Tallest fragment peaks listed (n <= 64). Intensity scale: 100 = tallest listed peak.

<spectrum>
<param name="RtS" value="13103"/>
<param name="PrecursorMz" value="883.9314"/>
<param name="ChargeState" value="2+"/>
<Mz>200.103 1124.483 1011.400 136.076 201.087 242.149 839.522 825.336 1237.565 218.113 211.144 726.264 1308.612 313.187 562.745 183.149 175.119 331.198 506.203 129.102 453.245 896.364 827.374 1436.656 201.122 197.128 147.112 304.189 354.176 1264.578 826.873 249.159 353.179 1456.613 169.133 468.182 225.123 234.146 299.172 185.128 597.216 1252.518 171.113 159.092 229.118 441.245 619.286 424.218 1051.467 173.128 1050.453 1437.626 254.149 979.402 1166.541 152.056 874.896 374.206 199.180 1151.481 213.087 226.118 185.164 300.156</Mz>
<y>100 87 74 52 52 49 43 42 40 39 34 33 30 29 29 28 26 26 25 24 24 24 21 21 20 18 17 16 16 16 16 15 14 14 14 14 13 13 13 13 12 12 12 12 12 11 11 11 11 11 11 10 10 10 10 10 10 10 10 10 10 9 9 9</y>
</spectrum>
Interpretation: SNHEEEVADLLAQIQA
Match confidence: 99%
Lower-ranked matches: -
Mods: none; Elemental formula: C74H119N21O29; Calculated monoisotopic mass: 1765.8483 Da; Mass error: -0.0 ppm; Matched intensity: 49%; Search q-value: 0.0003
Labelled peaks: y2+ (218.11), y3+ (331.20), b4+ (468.18), b5+ (597.22), b6+ (726.26), b7+ (825.34), b8+ (896.36), b9+ (1011.40), b9++ (506.20), b10+ (1124.48), b10++ (562.75), b11+ (1237.57), b11++ (619.29), b12+ (1308.61), b13+ (1436.66), y2-H2O+ (200.10), y2-NH3+ (201.09), y3-H2O+ (313.19), y4-H2O+ (441.25), internal EVA (300.16)

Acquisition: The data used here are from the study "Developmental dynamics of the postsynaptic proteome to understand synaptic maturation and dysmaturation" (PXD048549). Species in the dataset: Callithrix jacchus and Mus musculus. Experimental condition: health: normal; time: adult; extract: postsynaptic density fraction. Digestion was done with trypsin. How were the spectra acquired? On Q Exactive HF-X, using HCD.